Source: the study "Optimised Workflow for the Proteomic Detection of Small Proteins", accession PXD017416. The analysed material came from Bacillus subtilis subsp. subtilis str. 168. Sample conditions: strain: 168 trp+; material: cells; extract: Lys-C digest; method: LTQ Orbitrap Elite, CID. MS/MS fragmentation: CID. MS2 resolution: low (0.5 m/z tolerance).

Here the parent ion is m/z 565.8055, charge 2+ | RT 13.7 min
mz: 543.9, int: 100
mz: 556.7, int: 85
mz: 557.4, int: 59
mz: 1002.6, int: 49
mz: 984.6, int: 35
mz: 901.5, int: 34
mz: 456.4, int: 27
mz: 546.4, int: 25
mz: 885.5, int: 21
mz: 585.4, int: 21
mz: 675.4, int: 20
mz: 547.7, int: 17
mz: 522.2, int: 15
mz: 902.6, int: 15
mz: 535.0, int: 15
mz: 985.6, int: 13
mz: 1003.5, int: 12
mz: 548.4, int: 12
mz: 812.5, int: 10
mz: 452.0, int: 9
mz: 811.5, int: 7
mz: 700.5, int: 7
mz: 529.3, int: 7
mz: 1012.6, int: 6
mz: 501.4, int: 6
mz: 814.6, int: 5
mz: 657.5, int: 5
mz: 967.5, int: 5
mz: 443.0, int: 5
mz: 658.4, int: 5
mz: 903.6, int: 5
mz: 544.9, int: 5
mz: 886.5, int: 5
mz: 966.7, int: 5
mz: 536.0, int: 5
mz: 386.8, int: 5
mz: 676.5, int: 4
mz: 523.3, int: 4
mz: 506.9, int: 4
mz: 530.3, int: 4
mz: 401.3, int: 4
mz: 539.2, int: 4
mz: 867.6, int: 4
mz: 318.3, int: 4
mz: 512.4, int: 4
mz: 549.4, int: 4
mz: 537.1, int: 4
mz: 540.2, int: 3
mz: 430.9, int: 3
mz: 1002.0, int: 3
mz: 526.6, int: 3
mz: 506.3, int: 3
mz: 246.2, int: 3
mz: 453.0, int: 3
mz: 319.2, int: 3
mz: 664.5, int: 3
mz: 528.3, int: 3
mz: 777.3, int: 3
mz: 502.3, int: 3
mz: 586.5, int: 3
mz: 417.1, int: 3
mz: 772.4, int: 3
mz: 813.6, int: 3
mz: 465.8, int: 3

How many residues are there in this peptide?
It has 10 residues.

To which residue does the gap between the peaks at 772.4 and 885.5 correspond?
The match is leucine or isoleucine (L/I): gap 113.1, residue mass 113.1.

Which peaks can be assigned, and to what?
y2: 246.2
y4: 456.4
b5-H2O: 528.3
b5-NH3: 529.3
b5: 546.4
precursor-H2O^2+: 556.7
y5: 585.4
y5 isotope: 586.5
b6: 675.4
b6 isotope: 676.5
y6: 700.5
b7: 772.4
y7: 814.6
b8: 885.5
b8 isotope: 886.5
y8: 901.5
y8 isotope: 902.6
b9-H2O: 966.7
b9-NH3: 967.5
b9: 984.6
b9 isotope: 985.6
y9: 1002.6
y9 isotope: 1003.5

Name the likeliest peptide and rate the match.
1. KTSNDEPLVK, confident

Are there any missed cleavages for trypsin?
Yes: after K1 (1 in all).

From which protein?
Bifunctional protein PyrR (pyrR, P39765), residues 79 to 88.

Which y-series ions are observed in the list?
y2, y4, y5, y6, y7, y8 and y9.